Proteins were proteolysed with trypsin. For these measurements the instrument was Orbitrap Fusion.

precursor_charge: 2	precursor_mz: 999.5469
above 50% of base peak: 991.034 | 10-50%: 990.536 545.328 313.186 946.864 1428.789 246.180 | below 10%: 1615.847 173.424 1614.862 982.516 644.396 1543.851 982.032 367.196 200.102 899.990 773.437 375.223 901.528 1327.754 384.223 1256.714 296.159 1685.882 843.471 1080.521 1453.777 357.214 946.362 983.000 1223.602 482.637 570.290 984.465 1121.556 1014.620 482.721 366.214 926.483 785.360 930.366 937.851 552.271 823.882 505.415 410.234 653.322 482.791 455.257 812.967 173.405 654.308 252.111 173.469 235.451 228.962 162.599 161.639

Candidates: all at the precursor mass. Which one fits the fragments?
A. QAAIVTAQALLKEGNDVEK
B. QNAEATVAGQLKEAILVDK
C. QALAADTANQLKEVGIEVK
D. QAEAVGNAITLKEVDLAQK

Answer: C

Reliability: 99%
Peak identities: 246.180 is y(2) | 375.223 is y(3) | 545.328 is y(5) | 644.396 is y(6) | 773.437 is y(7) | 901.528 is y(8) | 1014.620 is y(9) | 1256.714 is y(11) | 1327.754 is y(12) | 1428.789 is y(13) | 1543.851 is y(14) | 1614.862 is y(15) | 1685.882 is y(16) | 843.471 is y(16)^2 | 899.990 is y(17)^2 | 200.102 is b(2) | 313.186 is b(3) | 384.223 is b(4) | 455.257 is b(5) | 570.290 is b(6) | 984.465 is b(10) | 1453.777 is b(14) | 926.483 is b(18)^2 | 357.214 is y(3)-H2O | 296.159 is b(3)-NH3 | 366.214 is b(4)-H2O | 367.196 is b(4)-NH3 | 552.271 is b(6)-H2O | 653.322 is b(7)-H2O | 654.308 is b(7)-NH3 | 1080.521 is b(11)-NH3 | 990.536 is parent-H2O^2 | 991.034 is parent-NH3^2